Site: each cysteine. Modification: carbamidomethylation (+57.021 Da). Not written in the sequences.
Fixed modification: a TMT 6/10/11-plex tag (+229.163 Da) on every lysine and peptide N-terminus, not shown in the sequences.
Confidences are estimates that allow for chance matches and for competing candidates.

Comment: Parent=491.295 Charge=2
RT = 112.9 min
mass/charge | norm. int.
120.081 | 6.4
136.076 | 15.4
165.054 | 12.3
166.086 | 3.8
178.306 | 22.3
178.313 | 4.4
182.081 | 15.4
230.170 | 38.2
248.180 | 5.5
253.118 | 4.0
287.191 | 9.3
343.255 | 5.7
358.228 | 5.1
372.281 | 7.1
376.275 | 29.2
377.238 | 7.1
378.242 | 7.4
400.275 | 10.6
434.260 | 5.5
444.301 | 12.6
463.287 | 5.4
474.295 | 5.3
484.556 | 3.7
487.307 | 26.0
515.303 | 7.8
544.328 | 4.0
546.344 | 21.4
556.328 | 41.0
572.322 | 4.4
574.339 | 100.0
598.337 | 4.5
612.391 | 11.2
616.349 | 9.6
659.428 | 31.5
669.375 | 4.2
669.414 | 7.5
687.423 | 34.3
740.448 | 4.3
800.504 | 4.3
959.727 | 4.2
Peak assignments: 182.081 [y1+] | 287.191 [b1+] | 400.275 [b2+] | 487.307 [b3+] | 574.339 [b4+] | 687.423 [b5+] | 800.504 [b6+] | 556.328 [b4-H2O+] | 669.414 [b5-H2O+] | 372.281 [a2+] | 546.344 [a4+] | 659.428 [a5+] | 136.076 [Y immonium] | 230.170 [tag ion]
Candidate peptides:
  GLSSLLY (0.95)
PTMs: only the fixed ones | Elemental formula: C43[13C]4H77N8[15N]O13 | Matched intensity: 64% | Bond coverage: 6 of 6 | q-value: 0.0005 | Neutral mass: 980.575 Da | Specificity: one end was not made by the enzyme | Order taken from the database: none

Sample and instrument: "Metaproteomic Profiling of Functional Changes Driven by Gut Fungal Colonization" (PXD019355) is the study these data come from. In terms of species, the sample is from Mus musculus. Gnotobiotic mice were colonized with a bacterial consortium, a fungal consortium, both, or kept germ-free to study how gut fungi change the host proteome. Jejunal tissue was analysed with TMT 6-plex labelling, with several samples mixed in each run. Conditions of this sample: material: jejunal tissue. Protein digestion was performed with trypsin. Setup: Orbitrap Fusion Lumos, HCD.